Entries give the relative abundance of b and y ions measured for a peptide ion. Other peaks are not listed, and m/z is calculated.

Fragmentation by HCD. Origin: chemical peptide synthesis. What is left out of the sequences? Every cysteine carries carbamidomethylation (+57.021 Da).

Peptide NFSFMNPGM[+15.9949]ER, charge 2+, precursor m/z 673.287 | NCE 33
mz=1084.455 int=76 "y_9"
mz=997.423 int=41 "y_8"
mz=850.355 int=53 "y_7"
mz=719.314 int=50 "y_6"
mz=605.271 int=100 "y_5"
mz=508.218 int=9 "y_4"
mz=451.197 int=5 "y_3"
mz=425.681 int=2 "y_7^2"
mz=360.161 int=2 "y_6^2"
mz=349.151 int=22 "b_3"
mz=304.162 int=7 "y_2"
mz=303.139 int=7 "y_5^2"
mz=262.119 int=82 "b_2"
mz=175.119 int=23 "y_1"

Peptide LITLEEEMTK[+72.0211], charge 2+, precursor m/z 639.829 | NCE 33
mz=1165.566 int=7 "y_9"
mz=1052.482 int=100 "y_8"
mz=951.434 int=25 "y_7"
mz=838.350 int=36 "y_6"
mz=709.307 int=15 "y_5"
mz=580.265 int=7 "y_4"
mz=328.223 int=9 "b_3"
mz=227.175 int=25 "b_2"

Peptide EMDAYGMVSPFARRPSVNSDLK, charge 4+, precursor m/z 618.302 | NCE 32
mz=1012.523 int=11 "y_18^2"
mz=930.991 int=40 "y_17^2"
mz=902.480 int=9 "y_16^2"
mz=859.452 int=6 "y_8"
mz=836.960 int=18 "y_15^2"
mz=787.426 int=14 "y_14^2"
mz=762.399 int=2 "y_7"
mz=743.910 int=8 "y_13^2"
mz=737.372 int=28 "y_20^3"
mz=699.030 int=17 "y_19^3"
mz=695.383 int=3 "y_12^2"
mz=675.351 int=59 "y_18^3"
mz=620.996 int=92 "y_17^3"
mz=601.989 int=14 "y_16^3"
mz=558.309 int=11 "y_15^3"
mz=525.286 int=8 "y_14^3"
mz=496.276 int=3 "y_13^3"
mz=376.117 int=4 "b_3"
mz=261.090 int=5 "b_2"
mz=260.197 int=100 "y_2"
mz=147.113 int=46 "y_1"

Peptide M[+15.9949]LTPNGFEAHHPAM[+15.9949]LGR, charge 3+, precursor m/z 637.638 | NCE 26
mz=934.468 int=1 "y_8"
mz=882.436 int=4 "y_16^2"
mz=825.894 int=38 "y_15^2"
mz=797.409 int=3 "y_7"
mz=775.370 int=100 "y_14^2"
mz=726.844 int=4 "y_13^2"
mz=669.822 int=4 "y_12^2"
mz=660.350 int=10 "y_6"
mz=641.311 int=1 "y_11^2"
mz=626.282 int=2 "b_11^2"
mz=503.256 int=2 "y_9^2"
mz=399.208 int=2 "y_7^2"
mz=362.174 int=17 "b_3"
mz=261.127 int=32 "b_2"

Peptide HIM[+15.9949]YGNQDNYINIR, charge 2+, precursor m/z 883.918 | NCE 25
mz=1516.685 int=85 "y_12"
mz=1369.650 int=59 "y_11"
mz=1365.589 int=7 "b_11"
mz=1206.586 int=29 "y_10"
mz=1149.565 int=15 "y_9"
mz=975.399 int=20 "b_8"
mz=860.372 int=5 "b_7"
mz=815.388 int=7 "y_13^2"
mz=792.436 int=39 "y_6"
mz=758.846 int=5 "y_12^2"
mz=561.249 int=7 "b_4"
mz=515.330 int=5 "y_4"
mz=402.246 int=17 "y_3"
mz=398.186 int=7 "b_3"
mz=251.150 int=100 "b_2"
mz=175.119 int=10 "y_1"

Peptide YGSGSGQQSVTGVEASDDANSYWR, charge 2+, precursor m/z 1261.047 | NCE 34
mz=1884.836 int=4 "y_17"
mz=1756.777 int=35 "y_16"
mz=1669.745 int=24 "y_15"
mz=1570.677 int=100 "y_14"
mz=1469.629 int=77 "y_13"
mz=1412.608 int=21 "y_12"
mz=1313.539 int=90 "y_11"
mz=1184.497 int=67 "y_10"
mz=1113.460 int=47 "y_9"
mz=1052.464 int=3 "b_11"
mz=1035.462 int=3 "y_19^2"
mz=1026.427 int=20 "y_8"
mz=951.417 int=3 "b_10"
mz=911.401 int=57 "y_7"
mz=852.348 int=7 "b_9"
mz=796.374 int=89 "y_6"
mz=765.316 int=10 "b_8"
mz=725.337 int=18 "y_5"
mz=637.258 int=13 "b_7"
mz=611.294 int=21 "y_4"
mz=524.262 int=15 "y_3"
mz=509.199 int=3 "b_6"
mz=452.178 int=4 "b_5"
mz=365.146 int=4 "b_4"
mz=361.198 int=24 "y_2"
mz=221.092 int=7 "b_2"
mz=175.119 int=31 "y_1"

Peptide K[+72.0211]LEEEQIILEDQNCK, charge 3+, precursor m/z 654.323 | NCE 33
mz=1055.562 int=5 "b_8"
mz=942.478 int=50 "b_7"
mz=829.394 int=100 "b_6"
mz=701.335 int=41 "b_5"
mz=572.293 int=34 "b_4"
mz=471.743 int=3 "b_7^2"
mz=443.250 int=31 "b_3"
mz=415.201 int=8 "b_6^2"
mz=351.171 int=6 "b_5^2"
mz=314.207 int=27 "b_2"
mz=147.113 int=16 "y_1"

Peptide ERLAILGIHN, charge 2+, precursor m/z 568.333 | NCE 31
mz=866.546 int=100 "b_8"
mz=850.515 int=4 "y_8"
mz=753.462 int=25 "b_7"
mz=696.440 int=11 "b_6"
mz=666.393 int=3 "y_6"
mz=583.356 int=10 "b_5"
mz=553.309 int=8 "y_5"
mz=503.811 int=15 "y_9^2"
mz=502.306 int=58 "b_9^2"
mz=470.272 int=3 "b_4"
mz=440.225 int=11 "y_4"
mz=383.204 int=4 "y_3"
mz=377.235 int=4 "b_7^2"
mz=286.151 int=3 "b_2"
mz=270.120 int=72 "y_2"
mz=133.061 int=16 "y_1"

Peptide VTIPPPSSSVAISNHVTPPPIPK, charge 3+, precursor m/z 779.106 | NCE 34
mz=1370.779 int=5 "y_13"
mz=1186.658 int=8 "y_11"
mz=1011.555 int=22 "y_20^2"
mz=963.028 int=26 "y_19^2"
mz=914.502 int=16 "y_18^2"
mz=848.524 int=9 "y_8"
mz=779.430 int=28 "b_8"
mz=749.456 int=19 "y_7"
mz=648.408 int=40 "y_6"
mz=551.355 int=11 "y_5"
mz=314.207 int=19 "b_3"
mz=244.166 int=100 "y_2"
mz=201.123 int=40 "b_2"
mz=147.113 int=43 "y_1"

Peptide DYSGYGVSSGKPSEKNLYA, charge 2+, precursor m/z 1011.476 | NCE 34
mz=1436.738 int=13 "y_14"
mz=1414.612 int=4 "b_14"
mz=1379.717 int=4 "y_13"
mz=1280.648 int=38 "y_12"
mz=1198.537 int=4 "b_12"
mz=1193.616 int=15 "y_11"
mz=1106.584 int=16 "y_10"
mz=1049.563 int=10 "y_9"
mz=966.952 int=3 "b_18^2"
mz=921.468 int=72 "y_8"
mz=885.421 int=10 "b_17^2"
mz=872.431 int=6 "y_17^2"
mz=828.879 int=25 "b_16^2"
mz=824.415 int=4 "y_7"
mz=800.404 int=7 "y_15^2"
mz=742.304 int=21 "b_7"
mz=737.383 int=8 "y_6"
mz=718.873 int=6 "y_14^2"
mz=643.236 int=49 "b_6"
mz=640.828 int=5 "y_12^2"
mz=608.340 int=25 "y_5"
mz=586.214 int=18 "b_5"
mz=551.246 int=13 "b_11^2"
mz=480.245 int=4 "y_4"
mz=423.151 int=55 "b_4"
mz=366.202 int=3 "y_3"
mz=366.130 int=35 "b_3"
mz=279.098 int=100 "b_2"
mz=253.118 int=36 "y_2"

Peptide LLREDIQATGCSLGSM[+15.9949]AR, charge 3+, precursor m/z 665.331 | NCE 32
mz=1344.658 int=3 "b_12"
mz=1257.626 int=3 "b_11"
mz=1126.498 int=5 "y_11"
mz=1097.595 int=13 "b_10"
mz=1055.461 int=15 "y_10"
mz=1040.573 int=12 "b_9"
mz=954.413 int=30 "y_9"
mz=939.526 int=33 "b_8"
mz=897.392 int=22 "y_8"
mz=868.489 int=41 "b_7"
mz=740.430 int=45 "b_6"
mz=737.361 int=62 "y_7"
mz=650.329 int=33 "y_6"
mz=627.346 int=36 "b_5"
mz=537.245 int=100 "y_5"
mz=520.790 int=8 "b_9^2"
mz=480.223 int=13 "y_4"
mz=470.267 int=13 "b_8^2"
mz=449.199 int=4 "y_8^2"
mz=434.748 int=21 "b_7^2"
mz=393.191 int=3 "y_3"
mz=370.719 int=4 "b_6^2"
mz=325.668 int=4 "y_6^2"
mz=314.177 int=5 "b_5^2"
mz=246.156 int=4 "y_2"
mz=227.175 int=3 "b_2"
mz=175.119 int=14 "y_1"